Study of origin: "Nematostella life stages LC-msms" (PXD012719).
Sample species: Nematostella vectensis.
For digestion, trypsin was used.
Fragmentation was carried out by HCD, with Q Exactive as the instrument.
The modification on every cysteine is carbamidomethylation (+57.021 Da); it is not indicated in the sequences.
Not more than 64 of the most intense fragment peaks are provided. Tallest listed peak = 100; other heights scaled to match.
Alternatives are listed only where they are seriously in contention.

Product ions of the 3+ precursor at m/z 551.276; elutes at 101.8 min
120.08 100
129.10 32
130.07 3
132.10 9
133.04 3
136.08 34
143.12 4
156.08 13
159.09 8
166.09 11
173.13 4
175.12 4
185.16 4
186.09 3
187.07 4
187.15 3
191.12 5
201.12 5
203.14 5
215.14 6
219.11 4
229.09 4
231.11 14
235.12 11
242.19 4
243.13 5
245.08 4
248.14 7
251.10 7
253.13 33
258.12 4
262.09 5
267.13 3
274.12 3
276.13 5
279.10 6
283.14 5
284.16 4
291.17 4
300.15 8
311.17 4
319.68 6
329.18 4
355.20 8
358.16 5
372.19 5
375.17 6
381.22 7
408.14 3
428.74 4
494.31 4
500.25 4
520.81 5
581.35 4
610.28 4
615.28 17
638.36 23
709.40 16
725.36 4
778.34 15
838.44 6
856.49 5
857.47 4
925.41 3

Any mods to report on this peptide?
No modification to report.

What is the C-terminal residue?
Histidine, H.

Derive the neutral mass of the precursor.
First m/z − 1.00728, then × 3: 1650.806 Da.

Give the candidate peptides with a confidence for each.
  QFLEDYFAGSLKPH (99%)

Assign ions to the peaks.
120.08 is immonium F | 136.08 is immonium Y | 253.13 is y2+ | 638.36 is y6+ | 615.28 is b5-H2O+ | 709.40 is y7+ | 778.34 is b6-H2O+ | 156.08 is y1+ | 235.12 is y2-H2O+ | 355.20 is y7++ | 251.10 is internal DY-CO | 248.14 is a2+ | 381.22 is y3+ | 215.14 is internal LE-CO | 319.68 is y6++ | 279.10 is internal DY | 358.16 is internal LED | 243.13 is internal LE | 191.12 is y3++ | 276.13 is b2+ | 201.12 is internal SL | 372.19 is b3-NH3+ | 219.11 is internal FA | 245.08 is internal ED | 428.74 is y8++ | 494.31 is y4+ | 173.13 is internal SL-CO | 311.17 is y6-NH3++ | 258.12 is b2-H2O+ | 329.18 is internal AGSL | 500.25 is b4-H2O+ | 242.19 is internal LK | 291.17 is y5++ | 925.41 is b7-H2O+ | 408.14 is internal EDY